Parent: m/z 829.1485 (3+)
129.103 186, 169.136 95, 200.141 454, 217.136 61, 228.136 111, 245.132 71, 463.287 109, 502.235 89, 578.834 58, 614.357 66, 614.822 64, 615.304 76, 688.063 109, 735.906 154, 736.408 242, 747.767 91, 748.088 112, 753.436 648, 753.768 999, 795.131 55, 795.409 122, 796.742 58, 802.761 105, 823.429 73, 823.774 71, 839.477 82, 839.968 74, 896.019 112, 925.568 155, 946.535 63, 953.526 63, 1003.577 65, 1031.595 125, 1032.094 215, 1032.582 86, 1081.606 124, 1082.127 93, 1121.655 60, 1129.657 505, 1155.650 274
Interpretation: NIPVGTLLHNIEMKPGKGAQLVR, probability 60% / other, probability 40%
Precursor neutral mass: 2484.424 Da
Peak identities: 925.568 y9, 463.287 y9 2+, 839.477 y15 2+, 896.019 y16 2+, 1031.595 y19 2+, 1129.657 y21 2+, 753.436 y21 3+, 228.136 b2, 200.141 a2, 753.768 y21 3+ 13C, 1032.094 y19 2+ 13C

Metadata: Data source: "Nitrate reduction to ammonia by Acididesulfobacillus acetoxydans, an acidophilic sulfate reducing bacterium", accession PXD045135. Taxonomy: Acididesulfobacillus acetoxydans. Experimental condition: strain: DSM 29876; material: cells; medium: anoxic basal medium with glycerol and yeast extract; time: mid-exponential phase; treatment: sulfate as electron acceptor (20 mM sulfate). Digestion: trypsin. MS2 spectra: HCD, acquired on Orbitrap Exploris 480.